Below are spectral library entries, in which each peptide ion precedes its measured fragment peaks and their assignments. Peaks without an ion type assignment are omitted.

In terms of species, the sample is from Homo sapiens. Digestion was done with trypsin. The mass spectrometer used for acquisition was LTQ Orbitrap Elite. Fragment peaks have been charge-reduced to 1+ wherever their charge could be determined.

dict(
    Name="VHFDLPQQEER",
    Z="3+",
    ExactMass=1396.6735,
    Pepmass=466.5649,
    mz_array=[110.0712,120.0811,175.1190,237.1351,385.1773,393.6932,433.2014,499.2331,561.2649,612.3121,672.2902],
    intensity_array=[155,173,220,179,396,190,242,208,428,999,273],
    annotation=["Imm-H","Imm-F","y1","b2","y6-NH3^2","y6^2","y3","b4","y4","b5","y5-NH3"]
)
Certainty: 0.99

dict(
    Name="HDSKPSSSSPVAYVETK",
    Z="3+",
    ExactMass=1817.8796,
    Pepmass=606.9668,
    mz_array=[110.0711,129.1032,136.0758,147.1134,169.1343,197.1271,235.1095,248.1602,253.0947,457.2070,555.2740,600.9596,710.3741,841.4131,906.4984,913.3988,993.5185,1180.5613,1343.6202],
    intensity_array=[334,238,435,170,109,84,84,210,109,188,101,87,398,138,999,117,89,205,332],
    annotation=["Imm-H","y1-H2O","Imm-Y","y1","int. PV-CO","int. PV","int. AY","y2","b2","b9^2","b11^2","precursor-H2O^3","y6","y16^2","y8","b9","y9","b12","b13"]
)
Certainty: 0.99

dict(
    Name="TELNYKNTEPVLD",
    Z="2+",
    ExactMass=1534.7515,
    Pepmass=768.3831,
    mz_array=[136.0763,169.1336,197.1287,203.1030,231.0974,247.1292,310.2122,344.1824,443.2503,458.2276,473.2370,547.2627,636.8059,645.3241,863.4269,915.4791,946.4662,1075.5096,1093.5168,1172.5656,1190.5710,1271.6174],
    intensity_array=[97,458,649,428,855,880,269,140,709,77,81,103,79,96,169,162,95,345,999,449,865,204],
    annotation=["Imm-Y","int. PV-CO","int. PV","a2","b2","y2","int. PVL","b3","y4","b4","int. KNTE","b9^2","b11-NH3^2","b11^2","b7","y8","b8-H2O","b9-H2O","b9","b10-H2O","b10","b11-H2O"]
)
Certainty: 0.99

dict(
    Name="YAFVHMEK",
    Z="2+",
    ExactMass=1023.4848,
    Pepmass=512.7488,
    mz_array=[110.0715,120.0809,129.1021,130.0865,136.0758,147.1134,207.1138,217.0984,235.1083,395.7028,407.1923,544.2556,643.3237,790.3947,861.4335],
    intensity_array=[222,306,113,79,999,151,495,85,287,118,103,174,128,403,198],
    annotation=["Imm-H","Imm-F","y1-H2O","y1-NH3","Imm-Y","y1","a2","b2-H2O","b2","y6^2","y3","y4","y5","y6","y7"]
)
Certainty: 0.99

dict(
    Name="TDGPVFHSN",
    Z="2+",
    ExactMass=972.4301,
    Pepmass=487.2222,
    mz_array=[110.0715,189.0870,202.0824,217.0823,274.1043,357.1527,504.2172,603.2857,700.3437,757.3671,872.3939],
    intensity_array=[265,570,332,724,237,545,694,185,790,999,167],
    annotation=["Imm-H","a2","y2-H2O","b2","b3","y3","y4","y5","y6","y7","y8"]
)
Certainty: 0.99

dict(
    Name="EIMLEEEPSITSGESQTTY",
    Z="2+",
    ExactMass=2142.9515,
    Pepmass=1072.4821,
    mz_array=[175.1092,182.0813,203.1032,215.1379,243.1345,259.0928,283.1285,356.1629,372.1787,374.1747,384.1770,388.1376,469.2509,494.2249,501.2185,503.2165,598.2914,616.3005,745.3520,872.3543,874.3887,955.4074,973.4225,1171.5536,1252.5697,1270.5693],
    intensity_array=[200,165,390,323,588,204,523,197,194,854,318,334,266,220,172,258,210,424,552,250,999,202,491,199,171,781],
    annotation=["int. TT-CO","y1","int. TT","a2","b2","int. EE","y2","b3-H2O","int. LEE","b3","y3","int. EEE","b4-H2O","y4-H2O","int. LEEE","int. MLEE","b5-H2O","b5","b6","y8","b7","y9-H2O","y9","b10","y12-H2O","y12"]
)
Certainty: 0.99